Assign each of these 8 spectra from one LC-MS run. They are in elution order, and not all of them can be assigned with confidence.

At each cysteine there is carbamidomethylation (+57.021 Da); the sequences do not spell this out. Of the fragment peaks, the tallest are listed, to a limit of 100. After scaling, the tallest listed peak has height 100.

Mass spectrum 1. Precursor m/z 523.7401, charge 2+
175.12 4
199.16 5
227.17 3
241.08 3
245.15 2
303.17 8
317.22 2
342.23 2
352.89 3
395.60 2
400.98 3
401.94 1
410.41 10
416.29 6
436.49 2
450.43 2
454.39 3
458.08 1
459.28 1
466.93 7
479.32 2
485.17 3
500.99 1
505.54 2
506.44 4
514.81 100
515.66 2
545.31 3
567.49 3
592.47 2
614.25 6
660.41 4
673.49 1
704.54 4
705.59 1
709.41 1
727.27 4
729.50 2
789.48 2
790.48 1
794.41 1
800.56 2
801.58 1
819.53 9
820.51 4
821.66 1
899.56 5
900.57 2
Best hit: QEEDEIQR - 98%
Explained intensity: 58%
Backbone bonds with an ion: 6 of 7
From protein: Large ribosomal subunit protein mL43 (Tb04.3I12.430, Q583E5)
Protein's organism: Trypanosoma brucei
Order taken from the database: Q1-E2
Annotation: y1 = 175.12, y2 = 303.17, y3 = 416.29, y4 = 545.31, y5 = 660.41, y6 = 789.48, b2-NH3 = 241.08, b4-NH3 = 485.17, b5-NH3 = 614.25, b6-NH3 = 727.27, parent-H2O++ = 514.81, y6 M+1 = 790.48

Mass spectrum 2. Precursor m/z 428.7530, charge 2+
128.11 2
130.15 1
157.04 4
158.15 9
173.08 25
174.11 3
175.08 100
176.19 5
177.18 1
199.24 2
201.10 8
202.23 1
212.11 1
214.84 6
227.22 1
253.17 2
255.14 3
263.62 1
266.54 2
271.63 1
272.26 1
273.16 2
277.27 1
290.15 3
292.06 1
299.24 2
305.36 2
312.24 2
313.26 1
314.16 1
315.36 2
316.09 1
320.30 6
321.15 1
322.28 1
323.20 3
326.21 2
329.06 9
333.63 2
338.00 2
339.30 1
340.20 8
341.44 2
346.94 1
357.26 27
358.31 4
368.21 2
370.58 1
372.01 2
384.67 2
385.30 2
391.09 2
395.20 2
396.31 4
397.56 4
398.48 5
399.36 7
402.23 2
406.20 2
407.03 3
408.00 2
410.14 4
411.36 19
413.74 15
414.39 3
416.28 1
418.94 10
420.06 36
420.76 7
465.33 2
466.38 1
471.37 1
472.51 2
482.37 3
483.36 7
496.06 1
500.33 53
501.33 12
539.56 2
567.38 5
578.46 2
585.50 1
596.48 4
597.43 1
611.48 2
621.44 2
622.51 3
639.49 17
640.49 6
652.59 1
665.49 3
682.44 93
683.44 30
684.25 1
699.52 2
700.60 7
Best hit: SLRPLDR - 85% / another sequence or form - 15%
Explained intensity: 65%
Backbone bonds with an ion: 4 of 6
Order taken from the database: S1-L2, P4-L5
Annotation: y1 = 175.08, y2 = 290.15, y4 = 500.33, b2 = 201.10, b3 = 357.26, b5 = 567.38, b6 = 682.44, y1-NH3 = 158.15, y2-NH3 = 273.16, y4-H2O = 482.37, y4-NH3 = 483.36, b3-NH3 = 340.20, a2 = 173.08, y5++ or a3 = 329.06, parent-H2O++ = 420.06, b3 M+1 = 358.31, y4 M+1 = 501.33, b6 M+1 = 683.44

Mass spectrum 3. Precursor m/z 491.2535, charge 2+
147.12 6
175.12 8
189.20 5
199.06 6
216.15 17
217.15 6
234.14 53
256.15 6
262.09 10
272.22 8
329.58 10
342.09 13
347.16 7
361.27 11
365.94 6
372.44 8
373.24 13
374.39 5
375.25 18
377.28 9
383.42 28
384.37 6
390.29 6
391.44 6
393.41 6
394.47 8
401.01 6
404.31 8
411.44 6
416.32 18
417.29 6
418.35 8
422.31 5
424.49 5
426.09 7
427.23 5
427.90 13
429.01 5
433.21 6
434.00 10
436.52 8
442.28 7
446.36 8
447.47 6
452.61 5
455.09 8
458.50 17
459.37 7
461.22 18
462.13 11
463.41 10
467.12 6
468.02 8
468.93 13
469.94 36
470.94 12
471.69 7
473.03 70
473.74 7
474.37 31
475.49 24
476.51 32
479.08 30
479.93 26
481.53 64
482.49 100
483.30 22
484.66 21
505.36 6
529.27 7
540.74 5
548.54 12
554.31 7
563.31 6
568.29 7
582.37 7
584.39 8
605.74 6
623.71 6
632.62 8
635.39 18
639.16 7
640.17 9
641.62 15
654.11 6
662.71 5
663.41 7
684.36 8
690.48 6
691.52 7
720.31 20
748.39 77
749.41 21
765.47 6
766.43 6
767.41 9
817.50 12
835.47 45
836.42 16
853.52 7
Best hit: SERDFLSK - 60% / another sequence or form - 40%
Annotation: y1 = 147.12, y2 = 234.14, y3 = 347.16, y6 = 765.47, y6++ = 383.42, b3 = 373.24, b5 = 635.39, b6 = 748.39, b7 = 835.47, y2-H2O = 216.15, b2-H2O = 199.06, b7-H2O = 817.50, a2 = 189.20, parent-H2O++ = 482.49, b6 M+1 = 749.41, b7 M+1 = 836.42

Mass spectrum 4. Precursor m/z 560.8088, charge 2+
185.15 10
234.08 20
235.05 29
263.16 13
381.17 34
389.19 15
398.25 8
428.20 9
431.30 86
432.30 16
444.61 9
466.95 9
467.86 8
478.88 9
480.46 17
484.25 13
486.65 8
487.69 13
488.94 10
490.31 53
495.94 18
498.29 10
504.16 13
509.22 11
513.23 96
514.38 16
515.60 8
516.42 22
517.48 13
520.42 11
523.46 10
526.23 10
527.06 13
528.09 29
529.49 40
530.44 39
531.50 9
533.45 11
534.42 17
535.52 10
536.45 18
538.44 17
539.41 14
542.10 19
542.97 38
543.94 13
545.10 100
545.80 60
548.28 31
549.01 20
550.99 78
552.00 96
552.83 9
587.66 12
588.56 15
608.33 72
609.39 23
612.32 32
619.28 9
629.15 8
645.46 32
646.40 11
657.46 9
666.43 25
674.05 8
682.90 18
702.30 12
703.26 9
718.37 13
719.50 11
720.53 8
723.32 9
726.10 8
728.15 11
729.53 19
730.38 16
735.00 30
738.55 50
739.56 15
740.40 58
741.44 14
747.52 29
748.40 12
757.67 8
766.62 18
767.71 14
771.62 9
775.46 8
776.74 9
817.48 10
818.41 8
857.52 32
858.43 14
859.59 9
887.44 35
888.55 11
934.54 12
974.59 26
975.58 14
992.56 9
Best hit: RLQDVQFSK - 85% / another sequence or form - 15%
Explained intensity: 25%
Backbone bonds with an ion: 5 of 8
From protein: RNA-editing complex protein nuclease, putative KREPB1 (KREPB1, Q4GZ50)
Protein's organism: Trypanosoma brucei
Order taken from the database: R1-Q3, S8-K9
Annotation: y2 = 234.08, y3 = 381.17, y4 = 509.22, y5 = 608.33, y6 = 723.32, b3 = 398.25, b4 = 513.23, b5 = 612.32, b6 = 740.40, b7 = 887.44, parent-H2O++ = 552.00, b4 M+1 = 514.38, y5 M+1 = 609.39, b6 M+1 = 741.44, b7 M+1 = 888.55

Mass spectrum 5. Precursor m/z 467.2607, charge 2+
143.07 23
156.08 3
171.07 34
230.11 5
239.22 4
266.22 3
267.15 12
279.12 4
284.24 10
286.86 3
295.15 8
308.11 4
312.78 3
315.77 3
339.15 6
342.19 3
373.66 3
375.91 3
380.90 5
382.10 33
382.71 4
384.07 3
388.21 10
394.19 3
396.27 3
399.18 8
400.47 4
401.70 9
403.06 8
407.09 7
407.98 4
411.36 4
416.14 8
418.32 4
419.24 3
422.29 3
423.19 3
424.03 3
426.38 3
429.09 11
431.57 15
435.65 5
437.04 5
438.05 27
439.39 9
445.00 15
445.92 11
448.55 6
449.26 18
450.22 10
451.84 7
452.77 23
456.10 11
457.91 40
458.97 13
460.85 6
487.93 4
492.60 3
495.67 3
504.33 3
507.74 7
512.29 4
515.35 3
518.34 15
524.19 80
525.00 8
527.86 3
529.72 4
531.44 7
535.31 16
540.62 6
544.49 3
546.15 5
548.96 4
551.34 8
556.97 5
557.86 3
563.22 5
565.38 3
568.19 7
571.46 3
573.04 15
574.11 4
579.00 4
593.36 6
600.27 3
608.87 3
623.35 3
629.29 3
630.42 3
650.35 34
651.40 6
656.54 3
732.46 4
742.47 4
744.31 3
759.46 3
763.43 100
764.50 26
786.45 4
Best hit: AVLDFNVR - 90%
Explained intensity: 40%
Backbone bonds with an ion: 5 of 7
From protein: RNA helicase (Tb04.2H8.840, Q583X9)
Protein's organism: Trypanosoma brucei
Order taken from the database: A1-V2, N6-V7
Annotation: y3 = 388.21, y4 = 535.31, y5 = 650.35, y6 = 763.43, y6++ = 382.10, b2 = 171.07, b3 = 284.24, b4 = 399.18, b7 = 759.46, b3-H2O = 266.22, b3-NH3 = 267.15, a2 = 143.07, a5 or y4-NH3 = 518.34, parent-H2O++ = 457.91, y5 M+1 = 651.40, y6 M+1 = 764.50

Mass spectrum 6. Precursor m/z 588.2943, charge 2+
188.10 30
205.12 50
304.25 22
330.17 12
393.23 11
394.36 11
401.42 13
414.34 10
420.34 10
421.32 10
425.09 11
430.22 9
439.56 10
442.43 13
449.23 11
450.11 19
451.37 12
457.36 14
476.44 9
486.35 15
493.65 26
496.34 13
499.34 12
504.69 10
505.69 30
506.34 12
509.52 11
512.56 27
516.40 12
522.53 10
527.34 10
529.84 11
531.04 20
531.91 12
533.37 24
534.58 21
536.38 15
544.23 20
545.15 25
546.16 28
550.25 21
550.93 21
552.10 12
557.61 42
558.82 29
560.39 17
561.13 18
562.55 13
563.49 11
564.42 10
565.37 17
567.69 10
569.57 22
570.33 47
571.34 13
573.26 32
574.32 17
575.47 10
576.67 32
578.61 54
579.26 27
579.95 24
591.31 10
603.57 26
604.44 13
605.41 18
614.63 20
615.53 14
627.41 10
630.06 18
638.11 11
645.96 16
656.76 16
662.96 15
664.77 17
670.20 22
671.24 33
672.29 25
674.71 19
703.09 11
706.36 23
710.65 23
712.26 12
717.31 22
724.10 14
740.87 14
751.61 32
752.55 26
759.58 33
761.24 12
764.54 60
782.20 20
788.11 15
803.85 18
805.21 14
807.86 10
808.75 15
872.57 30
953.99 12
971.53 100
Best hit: LLCDAGEIVW - 55% / another sequence or form - 45%
Annotation: y1 = 205.12, y2 = 304.25, y4 = 546.16, b5 = 573.26, b7 = 759.58, b8 = 872.57, b9 = 971.53, parent-H2O++ = 579.26

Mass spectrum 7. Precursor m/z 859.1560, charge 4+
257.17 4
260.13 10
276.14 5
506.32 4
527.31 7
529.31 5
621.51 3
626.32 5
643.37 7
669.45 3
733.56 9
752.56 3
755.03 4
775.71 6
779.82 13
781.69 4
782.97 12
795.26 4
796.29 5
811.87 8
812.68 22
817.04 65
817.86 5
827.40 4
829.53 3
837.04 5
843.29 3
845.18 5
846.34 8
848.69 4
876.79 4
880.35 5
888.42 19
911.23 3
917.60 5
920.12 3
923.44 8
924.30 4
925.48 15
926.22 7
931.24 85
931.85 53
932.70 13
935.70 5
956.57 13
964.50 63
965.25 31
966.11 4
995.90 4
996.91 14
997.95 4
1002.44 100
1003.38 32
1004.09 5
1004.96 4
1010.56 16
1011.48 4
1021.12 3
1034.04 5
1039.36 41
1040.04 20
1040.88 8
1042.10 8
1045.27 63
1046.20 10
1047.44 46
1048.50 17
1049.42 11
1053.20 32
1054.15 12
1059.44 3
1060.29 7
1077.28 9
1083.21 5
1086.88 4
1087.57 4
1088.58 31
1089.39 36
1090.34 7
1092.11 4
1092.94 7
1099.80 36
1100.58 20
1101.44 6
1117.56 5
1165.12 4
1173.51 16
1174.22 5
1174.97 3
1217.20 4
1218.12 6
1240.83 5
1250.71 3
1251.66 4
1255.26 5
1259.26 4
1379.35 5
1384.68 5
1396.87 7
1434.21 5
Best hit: GLMQNVETQSLDEQVEHELEKEDMDAFLR - 90%
Explained intensity: 36%
Backbone bonds with an ion: 9 of 28
From protein: Mitochondrial RNA binding complex 1 subunit (27H14.10, Q585T1)
Protein's organism: Trypanosoma brucei
Order taken from the database: G1-M3, T8-Q9, L11-E16, H17-D25, A26-R29
Annotation: y4 = 506.32, y13++ = 817.04, y19+++ = 782.97, y20++ = 1217.20, y22+++ = 888.42, y24+++ = 964.50, y25+++ = 1002.44, y26+++ = 1045.27, b6 = 643.37, b10 = 1088.58, b6-NH3 = 626.32, y15++ or y23+++ = 931.24, y19++ or a11 = 1173.51

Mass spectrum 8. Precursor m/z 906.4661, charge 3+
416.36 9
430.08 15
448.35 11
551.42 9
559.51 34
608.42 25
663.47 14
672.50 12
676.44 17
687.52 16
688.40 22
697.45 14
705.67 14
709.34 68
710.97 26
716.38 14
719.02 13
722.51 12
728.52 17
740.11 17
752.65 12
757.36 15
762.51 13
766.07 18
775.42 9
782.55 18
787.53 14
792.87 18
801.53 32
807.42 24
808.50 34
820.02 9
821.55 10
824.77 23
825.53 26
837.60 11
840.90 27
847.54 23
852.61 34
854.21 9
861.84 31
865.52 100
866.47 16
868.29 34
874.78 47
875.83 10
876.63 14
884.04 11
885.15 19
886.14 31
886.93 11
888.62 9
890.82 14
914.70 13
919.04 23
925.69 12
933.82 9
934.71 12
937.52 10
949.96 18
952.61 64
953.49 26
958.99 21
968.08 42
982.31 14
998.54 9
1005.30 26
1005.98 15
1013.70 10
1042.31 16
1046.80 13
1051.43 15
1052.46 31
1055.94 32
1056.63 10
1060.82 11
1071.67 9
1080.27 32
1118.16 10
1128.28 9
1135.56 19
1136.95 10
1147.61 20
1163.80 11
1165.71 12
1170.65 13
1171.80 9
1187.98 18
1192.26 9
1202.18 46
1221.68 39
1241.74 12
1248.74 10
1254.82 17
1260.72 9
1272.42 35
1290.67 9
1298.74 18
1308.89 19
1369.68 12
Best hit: LTTPTFGDLNHLVSAVVSGVTCCLR - 90%
Explained intensity: 30%
Backbone bonds with an ion: 10 of 24
From protein: Tubulin beta chain (TB927.1.2330, Q4GYY6)
Protein's organism: Trypanosoma brucei
Order taken from the database: L1-T3, P4-V13, A15-V17, C23-L24
Annotation: y3 = 448.35, y4 = 608.42, y5 = 709.34, y6 = 808.50, y7 = 865.52, y8 = 952.61, y11 = 1221.68, y22+++ = 801.53, b13++ = 705.67, b20++ = 1005.30, b21++ = 1055.94, b24++ = 1272.42, y7-H2O = 847.54, b17-H2O++ = 874.78, y7 M+1 = 866.47, y8 M+1 = 953.49

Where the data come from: This one is from Trypanosoma brucei brucei TREU927. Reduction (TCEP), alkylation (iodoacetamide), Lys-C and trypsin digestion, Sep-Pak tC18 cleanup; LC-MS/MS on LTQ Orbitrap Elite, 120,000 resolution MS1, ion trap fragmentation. Experimental condition: strain: TREU927; material: affinity-purified mitoribosomal small subunit assembly intermediate. The peptides result from digestion with trypsin. For these measurements the instrument was LTQ Orbitrap Elite. The fragment scans are low resolution (about ±0.5 m/z).